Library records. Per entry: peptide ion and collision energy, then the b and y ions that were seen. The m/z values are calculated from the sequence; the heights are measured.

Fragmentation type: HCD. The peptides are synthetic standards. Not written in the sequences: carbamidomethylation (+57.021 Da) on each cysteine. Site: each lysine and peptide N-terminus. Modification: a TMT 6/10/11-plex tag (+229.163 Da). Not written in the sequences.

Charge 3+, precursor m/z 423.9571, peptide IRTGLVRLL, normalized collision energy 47
132.102	250	y1
245.186	150	y2
250.181	260	b2^2
250.681	40	y4^2
300.705	50	b3^2
329.216	559	b4^2
343.254	999	b1
385.758	500	b5^2
386.258	220	y7^2
401.287	220	y3
435.292	170	b6^2
464.309	80	y8^2
500.355	649	y4
657.424	110	b4
670.461	270	y6
770.509	170	b5
771.509	190	y7
869.577	60	b6

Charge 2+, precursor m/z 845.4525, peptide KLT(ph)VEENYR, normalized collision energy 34
175.119	659	y1
338.182	270	y2
452.225	729	y3
581.268	689	y4
587.428	749	b1
700.512	250	b2
710.310	280	y5
809.379	999	y6

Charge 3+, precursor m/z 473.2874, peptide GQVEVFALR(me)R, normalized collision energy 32
175.119	559	y1
229.664	30	y3^2
265.182	70	y4^2
287.192	40	b1
338.716	160	y5^2
345.236	30	y2
388.250	669	y6^2
415.250	440	b2
452.772	50	y7^2
458.320	80	y3
502.306	100	y8^2
514.319	519	b3
529.357	140	y4
566.335	50	y9^2
622.372	310	b9^2
643.361	999	b4
676.425	160	y5
742.430	340	b5
775.494	50	y6
889.498	50	b6
960.535	70	b7
1073.619	30	b8

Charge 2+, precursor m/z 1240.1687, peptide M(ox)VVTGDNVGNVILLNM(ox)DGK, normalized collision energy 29
376.276	80	y1
377.206	160	b1
433.297	999	y2
476.274	180	b2
548.324	140	y3
575.342	300	b3
676.390	160	b4
695.360	100	y4
733.412	40	b5
809.402	320	y5
848.439	320	b6
922.487	240	y6
962.481	140	b7
1035.571	360	y7
1061.550	220	b8
1118.571	60	b9
1148.655	180	y8
1232.614	180	b10
1247.723	80	y9
1331.683	200	b11
1361.766	40	y10
1418.787	220	y11
1444.767	220	b12
1517.856	40	y12
1557.851	160	b13
1631.899	200	y13
1670.935	120	b14
1746.926	20	y14
1784.978	40	b15
1803.947	100	y15
1904.995	100	y16

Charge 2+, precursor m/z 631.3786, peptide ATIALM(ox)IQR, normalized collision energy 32
175.119	666	y1
301.207	500	b1
402.255	333	b2
515.339	333	b3
586.376	999	b4
699.460	999	b5
846.496	333	b6